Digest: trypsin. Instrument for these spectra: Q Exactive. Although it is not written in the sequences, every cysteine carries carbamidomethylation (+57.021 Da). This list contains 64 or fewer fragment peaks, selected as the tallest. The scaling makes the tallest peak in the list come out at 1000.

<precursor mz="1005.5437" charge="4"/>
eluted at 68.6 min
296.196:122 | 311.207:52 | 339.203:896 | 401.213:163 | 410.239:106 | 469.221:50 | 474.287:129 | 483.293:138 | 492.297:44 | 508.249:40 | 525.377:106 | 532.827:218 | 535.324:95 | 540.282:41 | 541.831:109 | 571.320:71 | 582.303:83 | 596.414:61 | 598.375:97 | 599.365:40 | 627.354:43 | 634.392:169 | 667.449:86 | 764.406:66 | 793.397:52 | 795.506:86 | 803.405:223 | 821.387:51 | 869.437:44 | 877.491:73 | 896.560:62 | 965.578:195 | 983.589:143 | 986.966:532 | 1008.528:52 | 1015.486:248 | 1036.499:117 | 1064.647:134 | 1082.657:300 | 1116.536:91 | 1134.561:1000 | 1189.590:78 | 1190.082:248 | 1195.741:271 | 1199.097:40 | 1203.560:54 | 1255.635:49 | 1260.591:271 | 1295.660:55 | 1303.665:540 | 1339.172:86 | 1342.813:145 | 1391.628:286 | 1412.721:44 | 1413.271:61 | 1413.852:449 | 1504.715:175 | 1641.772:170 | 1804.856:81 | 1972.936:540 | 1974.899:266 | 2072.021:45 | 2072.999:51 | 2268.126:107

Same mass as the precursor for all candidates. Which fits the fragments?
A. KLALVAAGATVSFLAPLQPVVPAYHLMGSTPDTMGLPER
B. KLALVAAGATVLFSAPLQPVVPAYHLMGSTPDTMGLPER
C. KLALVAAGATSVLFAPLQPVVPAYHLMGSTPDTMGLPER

Chosen: C (KLALVAAGATSVLFAPLQPVVPAYHLMGSTPDTMGLPER). Series b and y, matched ions: 31 for A, 29 for B and 36 for C.

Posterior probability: 99%
Annotated peaks: b3-NH3 at 296.20, internal PLQ at 339.20, y3 at 401.21, internal APLQ at 410.24, internal PAYH at 469.22, b11-H2O++ at 483.29, b11++ at 492.30, y9++ at 508.25, b5 at 525.38, b12-H2O++ at 532.83, internal PLQPV at 535.32, b12++ at 541.83, y5 at 571.32, internal PAYHL at 582.30, b6 at 596.41, b13++ at 598.38, internal PVVPAY at 627.35, internal PLQPVV at 634.39, b7 at 667.45, b9 at 795.51, y7 at 803.41, y15++ at 821.39, y24+++ at 869.44, b10 at 896.56, b11-H2O at 965.58, b11 at 983.59, y18++ at 986.97, y9 at 1015.49, y19++ at 1036.50, b12-H2O at 1064.65, b12 at 1082.66, y10 at 1116.54, y21++ at 1134.56, y22-H2O++ at 1189.59, y22-NH3++ at 1190.08, b13 at 1195.74, y11 at 1203.56, y12 at 1260.59, y24++ at 1303.67, y25++ at 1339.17, b14 at 1342.81, y13 at 1391.63, y26++ at 1412.72, b15 at 1413.85, y14 at 1504.72, y15 at 1641.77, y16 at 1804.86, y18 at 1972.94, y19 at 2072.02, y21 at 2268.13